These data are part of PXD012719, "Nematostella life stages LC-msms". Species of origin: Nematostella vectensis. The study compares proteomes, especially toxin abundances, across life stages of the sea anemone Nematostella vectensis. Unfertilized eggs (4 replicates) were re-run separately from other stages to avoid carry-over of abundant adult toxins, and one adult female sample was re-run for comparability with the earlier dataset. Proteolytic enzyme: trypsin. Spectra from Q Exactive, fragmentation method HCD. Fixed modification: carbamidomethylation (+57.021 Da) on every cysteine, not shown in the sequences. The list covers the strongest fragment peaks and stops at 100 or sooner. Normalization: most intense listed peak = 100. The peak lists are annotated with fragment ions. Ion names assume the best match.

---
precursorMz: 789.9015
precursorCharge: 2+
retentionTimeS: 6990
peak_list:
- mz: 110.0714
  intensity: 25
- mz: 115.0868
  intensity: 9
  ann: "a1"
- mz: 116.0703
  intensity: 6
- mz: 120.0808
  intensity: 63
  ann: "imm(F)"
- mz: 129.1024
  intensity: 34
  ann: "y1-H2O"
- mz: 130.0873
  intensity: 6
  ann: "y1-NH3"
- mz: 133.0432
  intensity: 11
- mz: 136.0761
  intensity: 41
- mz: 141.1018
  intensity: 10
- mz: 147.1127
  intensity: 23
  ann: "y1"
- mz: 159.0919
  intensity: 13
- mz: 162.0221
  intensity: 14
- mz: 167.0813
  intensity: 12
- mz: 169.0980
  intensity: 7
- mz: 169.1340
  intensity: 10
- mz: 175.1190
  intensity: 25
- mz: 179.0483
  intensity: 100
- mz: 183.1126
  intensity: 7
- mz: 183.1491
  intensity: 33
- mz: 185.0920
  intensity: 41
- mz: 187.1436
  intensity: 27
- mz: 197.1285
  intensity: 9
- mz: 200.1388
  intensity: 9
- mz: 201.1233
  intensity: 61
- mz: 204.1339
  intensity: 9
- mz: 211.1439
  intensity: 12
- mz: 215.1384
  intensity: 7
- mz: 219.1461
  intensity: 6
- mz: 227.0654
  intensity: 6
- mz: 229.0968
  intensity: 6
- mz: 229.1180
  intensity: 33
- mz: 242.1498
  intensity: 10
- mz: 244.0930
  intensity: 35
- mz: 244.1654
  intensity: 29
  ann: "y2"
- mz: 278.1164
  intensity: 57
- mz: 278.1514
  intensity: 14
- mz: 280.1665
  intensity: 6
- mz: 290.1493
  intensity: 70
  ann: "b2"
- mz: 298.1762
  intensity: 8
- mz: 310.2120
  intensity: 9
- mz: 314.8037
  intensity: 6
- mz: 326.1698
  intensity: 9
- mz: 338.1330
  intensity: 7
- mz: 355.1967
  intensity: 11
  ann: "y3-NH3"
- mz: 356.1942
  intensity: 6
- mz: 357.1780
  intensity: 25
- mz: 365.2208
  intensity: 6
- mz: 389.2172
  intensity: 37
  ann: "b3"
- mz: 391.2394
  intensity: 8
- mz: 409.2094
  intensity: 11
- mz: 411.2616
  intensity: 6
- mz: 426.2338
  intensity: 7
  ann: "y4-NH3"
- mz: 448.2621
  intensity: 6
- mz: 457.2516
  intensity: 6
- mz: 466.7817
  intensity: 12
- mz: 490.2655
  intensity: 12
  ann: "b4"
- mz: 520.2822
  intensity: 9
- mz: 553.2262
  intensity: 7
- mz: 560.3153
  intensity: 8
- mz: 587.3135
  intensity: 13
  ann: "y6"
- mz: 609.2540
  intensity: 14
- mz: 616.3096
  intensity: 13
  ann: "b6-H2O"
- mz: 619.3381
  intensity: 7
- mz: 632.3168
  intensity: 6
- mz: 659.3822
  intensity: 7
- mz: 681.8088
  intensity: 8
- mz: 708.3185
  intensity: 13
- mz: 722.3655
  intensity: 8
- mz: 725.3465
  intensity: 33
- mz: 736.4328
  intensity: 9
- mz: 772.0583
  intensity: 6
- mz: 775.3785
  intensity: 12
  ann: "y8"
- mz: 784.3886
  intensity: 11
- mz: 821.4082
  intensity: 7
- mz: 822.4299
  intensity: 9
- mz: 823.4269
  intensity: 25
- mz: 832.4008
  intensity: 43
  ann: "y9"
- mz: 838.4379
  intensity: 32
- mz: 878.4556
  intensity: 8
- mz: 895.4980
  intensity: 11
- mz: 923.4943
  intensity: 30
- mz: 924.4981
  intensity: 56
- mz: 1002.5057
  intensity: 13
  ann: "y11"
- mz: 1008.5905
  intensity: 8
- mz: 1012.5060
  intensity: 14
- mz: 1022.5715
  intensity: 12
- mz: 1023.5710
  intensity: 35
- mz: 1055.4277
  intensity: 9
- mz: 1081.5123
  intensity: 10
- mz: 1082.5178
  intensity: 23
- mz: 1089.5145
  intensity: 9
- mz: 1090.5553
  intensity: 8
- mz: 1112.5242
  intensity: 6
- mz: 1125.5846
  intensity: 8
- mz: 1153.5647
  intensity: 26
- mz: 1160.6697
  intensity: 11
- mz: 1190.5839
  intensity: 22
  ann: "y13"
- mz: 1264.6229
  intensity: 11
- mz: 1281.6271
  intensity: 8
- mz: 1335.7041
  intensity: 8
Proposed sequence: [+43.0058]-VFVTSGLGGMSGAQPK, high
Mods: carbamylation on the N-terminus
Formula: C68H111N19O22S
Monoisotopic mass: 1577.7872 Da
Share of listed intensity explained: 24%
Bonds covered: 9 of 15
Source protein: Urocanate hydratase (NEMVEDRAFT_v1g239590, A7RNH9)
Location: 243-258
Organism: Nematostella vectensis
Neutral mass: 1577.788 Da
Order not fixed by the main ion series: V1-F2, G6-L7, G9-M10, S11-Q14